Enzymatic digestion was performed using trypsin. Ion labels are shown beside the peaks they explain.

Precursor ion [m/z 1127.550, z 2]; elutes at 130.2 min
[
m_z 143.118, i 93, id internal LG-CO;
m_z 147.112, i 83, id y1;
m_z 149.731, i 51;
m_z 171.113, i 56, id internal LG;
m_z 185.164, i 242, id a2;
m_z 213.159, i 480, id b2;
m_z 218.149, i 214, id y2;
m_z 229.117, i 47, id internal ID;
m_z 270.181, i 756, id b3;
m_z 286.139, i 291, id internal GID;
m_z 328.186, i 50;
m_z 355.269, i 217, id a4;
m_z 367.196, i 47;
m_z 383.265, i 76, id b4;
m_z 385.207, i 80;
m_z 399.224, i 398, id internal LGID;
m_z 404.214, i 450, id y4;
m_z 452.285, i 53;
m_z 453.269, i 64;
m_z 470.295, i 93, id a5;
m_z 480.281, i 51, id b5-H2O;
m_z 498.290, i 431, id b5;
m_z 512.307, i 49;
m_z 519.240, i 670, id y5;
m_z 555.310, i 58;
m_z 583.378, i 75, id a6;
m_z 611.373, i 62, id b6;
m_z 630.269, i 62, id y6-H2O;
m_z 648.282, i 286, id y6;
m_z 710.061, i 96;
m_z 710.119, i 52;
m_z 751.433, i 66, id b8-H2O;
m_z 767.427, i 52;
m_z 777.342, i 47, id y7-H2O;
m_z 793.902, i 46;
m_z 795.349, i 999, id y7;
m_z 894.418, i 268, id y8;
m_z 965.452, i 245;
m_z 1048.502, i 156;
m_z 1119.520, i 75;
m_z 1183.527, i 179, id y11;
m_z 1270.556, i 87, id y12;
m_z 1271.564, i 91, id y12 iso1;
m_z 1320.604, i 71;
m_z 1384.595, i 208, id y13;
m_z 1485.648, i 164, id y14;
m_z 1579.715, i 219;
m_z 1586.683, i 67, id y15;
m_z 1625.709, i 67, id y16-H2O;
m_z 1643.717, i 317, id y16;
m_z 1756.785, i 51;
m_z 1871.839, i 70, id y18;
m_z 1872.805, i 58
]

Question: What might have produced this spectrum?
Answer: {"VLGIDLGTTNSAMSVFEN[+0.9840]GEAK": "99%"}

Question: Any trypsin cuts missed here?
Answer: Missed cleavages: none.